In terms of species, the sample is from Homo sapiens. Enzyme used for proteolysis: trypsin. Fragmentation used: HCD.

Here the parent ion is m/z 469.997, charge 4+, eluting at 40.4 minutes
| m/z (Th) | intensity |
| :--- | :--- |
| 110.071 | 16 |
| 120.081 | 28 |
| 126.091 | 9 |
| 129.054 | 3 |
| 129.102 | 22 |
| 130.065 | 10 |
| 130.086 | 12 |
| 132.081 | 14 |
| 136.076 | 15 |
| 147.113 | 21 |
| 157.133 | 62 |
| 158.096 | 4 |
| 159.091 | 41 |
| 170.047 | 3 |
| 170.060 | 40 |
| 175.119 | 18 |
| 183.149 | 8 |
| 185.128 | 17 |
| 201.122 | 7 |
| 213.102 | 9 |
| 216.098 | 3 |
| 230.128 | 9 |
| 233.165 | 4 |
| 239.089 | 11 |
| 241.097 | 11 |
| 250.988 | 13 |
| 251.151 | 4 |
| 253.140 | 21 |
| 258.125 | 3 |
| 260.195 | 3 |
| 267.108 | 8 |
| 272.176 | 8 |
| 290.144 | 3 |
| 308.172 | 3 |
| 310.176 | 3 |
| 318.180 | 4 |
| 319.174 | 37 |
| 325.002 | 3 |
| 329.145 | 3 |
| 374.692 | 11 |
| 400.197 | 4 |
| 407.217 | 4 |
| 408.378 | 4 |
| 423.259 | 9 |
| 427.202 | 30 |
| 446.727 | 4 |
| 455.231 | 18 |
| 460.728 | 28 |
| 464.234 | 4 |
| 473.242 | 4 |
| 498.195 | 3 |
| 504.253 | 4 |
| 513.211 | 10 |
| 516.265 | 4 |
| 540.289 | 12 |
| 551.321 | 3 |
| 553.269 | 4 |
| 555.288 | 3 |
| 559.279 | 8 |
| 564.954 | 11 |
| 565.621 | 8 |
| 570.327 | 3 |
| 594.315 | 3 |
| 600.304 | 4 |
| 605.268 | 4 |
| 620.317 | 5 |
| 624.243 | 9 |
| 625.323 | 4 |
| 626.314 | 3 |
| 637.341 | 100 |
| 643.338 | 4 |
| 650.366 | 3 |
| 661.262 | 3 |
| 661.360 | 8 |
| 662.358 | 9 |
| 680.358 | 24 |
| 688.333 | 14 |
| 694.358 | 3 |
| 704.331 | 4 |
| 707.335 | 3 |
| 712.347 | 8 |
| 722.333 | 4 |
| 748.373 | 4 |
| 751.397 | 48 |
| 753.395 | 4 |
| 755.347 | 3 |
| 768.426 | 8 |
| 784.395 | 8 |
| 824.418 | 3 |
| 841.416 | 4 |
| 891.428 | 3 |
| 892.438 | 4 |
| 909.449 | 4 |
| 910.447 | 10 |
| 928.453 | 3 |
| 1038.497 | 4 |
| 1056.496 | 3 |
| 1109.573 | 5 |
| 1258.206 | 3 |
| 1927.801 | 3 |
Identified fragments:
175.119: y1 +R
290.144: y2 +D
427.202: y3 +H
540.289: y4 +L
637.341: y5 +P
319.174: y5 2+
909.449: y8 +GSQ
455.231: y8 2+
1109.573: y10 +SL
555.288: y10 2+
688.333: y12 2+ +HE
620.317: y5-NH3
748.373: y6-NH3
374.692: y6-NH3 2+
110.071: imm. H
120.081: imm. F
Putative peptide: (ac)-ALFKHESLGSQPLHDR
Match confidence: confident, 98%
Competing matches: none close
Chemical formula: C83H129N25O25 | Matched intensity: 29% | Backbone bonds with an ion: 8 of 15 | Protein: Zinc finger protein with KRAB and SCAN domains 4 (ZKSCAN4, Q969J2) | Protein's organism: Homo sapiens | Observed mass: 1875.959 Da